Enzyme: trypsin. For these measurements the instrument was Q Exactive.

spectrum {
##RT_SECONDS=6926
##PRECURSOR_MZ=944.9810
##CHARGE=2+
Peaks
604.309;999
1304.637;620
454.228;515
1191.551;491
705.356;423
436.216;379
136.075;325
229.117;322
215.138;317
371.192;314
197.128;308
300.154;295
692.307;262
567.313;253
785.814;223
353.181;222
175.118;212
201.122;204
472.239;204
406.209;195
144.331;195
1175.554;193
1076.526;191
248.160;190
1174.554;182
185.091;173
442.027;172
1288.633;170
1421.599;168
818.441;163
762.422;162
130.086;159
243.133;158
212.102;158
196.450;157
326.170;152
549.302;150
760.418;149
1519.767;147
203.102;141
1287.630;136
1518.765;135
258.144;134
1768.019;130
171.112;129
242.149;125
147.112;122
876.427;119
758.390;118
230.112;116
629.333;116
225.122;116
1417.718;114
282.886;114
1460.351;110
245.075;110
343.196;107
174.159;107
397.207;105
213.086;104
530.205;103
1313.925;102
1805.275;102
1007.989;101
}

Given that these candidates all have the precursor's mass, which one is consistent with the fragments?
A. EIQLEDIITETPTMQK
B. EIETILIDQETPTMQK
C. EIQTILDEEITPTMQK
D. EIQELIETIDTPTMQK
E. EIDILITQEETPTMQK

Best fit: C
A count of matched b and y ions gives 7 for A, 5 for B, 13 for C, 7 for D and 5 for E.

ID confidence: confident
Fragment annotation:
| m/z | ion |
|---|---|
| 130.09 | y1-NH3 |
| 147.11 | y1 |
| 201.12 | int LD-CO |
| 212.10 | int QT-H2O |
| 215.14 | a2 |
| 225.12 | b2-H2O |
| 229.12 | int LD |
| 230.11 | int QT |
| 242.15 | int IQ |
| 243.13 | b2 |
| 245.08 | int DE |
| 258.14 | y2-NH3 |
| 300.15 | int TPT |
| 343.20 | a3 |
| 353.18 | b3-H2O |
| 371.19 | b3 |
| 406.21 | y3 |
| 454.23 | b4-H2O |
| 472.24 | b4 |
| 567.31 | b5-H2O |
| 604.31 | y5 |
| 705.36 | y6 |
| 818.44 | y7 |
| 1076.53 | y9 |
| 1191.55 | y10 |
| 1304.64 | y11 |
| 1417.72 | y12 |
| 1518.77 | y13 |
| 1519.77 | y13 13C |